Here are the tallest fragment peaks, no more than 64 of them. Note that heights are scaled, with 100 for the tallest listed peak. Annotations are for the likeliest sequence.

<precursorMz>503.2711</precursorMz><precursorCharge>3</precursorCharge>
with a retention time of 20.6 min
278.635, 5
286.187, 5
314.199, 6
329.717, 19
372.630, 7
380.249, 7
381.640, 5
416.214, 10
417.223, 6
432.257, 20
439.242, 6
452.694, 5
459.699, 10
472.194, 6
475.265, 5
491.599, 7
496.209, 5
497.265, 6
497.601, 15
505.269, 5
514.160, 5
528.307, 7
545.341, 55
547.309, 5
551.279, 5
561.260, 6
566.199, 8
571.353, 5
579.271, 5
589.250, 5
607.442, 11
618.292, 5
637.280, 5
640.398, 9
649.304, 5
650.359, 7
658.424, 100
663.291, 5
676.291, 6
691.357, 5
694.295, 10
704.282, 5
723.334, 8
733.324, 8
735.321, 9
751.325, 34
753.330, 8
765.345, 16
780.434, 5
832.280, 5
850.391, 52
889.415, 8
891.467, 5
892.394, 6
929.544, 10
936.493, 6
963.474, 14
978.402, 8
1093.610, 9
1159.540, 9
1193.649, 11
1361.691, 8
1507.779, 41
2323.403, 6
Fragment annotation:
mz,ion
286.187,y2-NH3+
329.717,y5++
416.214,b4+
432.257,y3+
497.265,parent-H2O+++
497.601,parent-NH3+++
528.307,y4-NH3+
545.341,y4+
551.279,a5+
561.260,b5-H2O+
579.271,b5+
658.424,y5+
676.291,b6-H2O+
694.295,b6+
723.334,a7+
733.324,b7-H2O+
751.325,b7+
850.391,b8+
929.544,y8+
963.474,b9+
1193.649,y10+
1361.691,y12-H2O+
Top candidate: KGETYN[+0.9840]GVLLEKR
Reliability: 90%
PTMs: deamidation on N6
Molecular formula: C66H110N18O22
Precursor mass error: -8.4 ppm
Cleavages seen: 8 of 12
Source protein: Beta-barrel assembly machine subunit BamA (SAMN05444388_101222, A0A1M5G2H4)
Residues: 322-334
Protein's organism: Flavobacterium johnsoniae
Neutral mass: 1506.791 Da
Residues the ladder does not order: K1-E3, E11-R13

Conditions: Sample source (organism): Flavobacterium johnsoniae. For digestion, trypsin was used. Instrument: timsTOF Pro.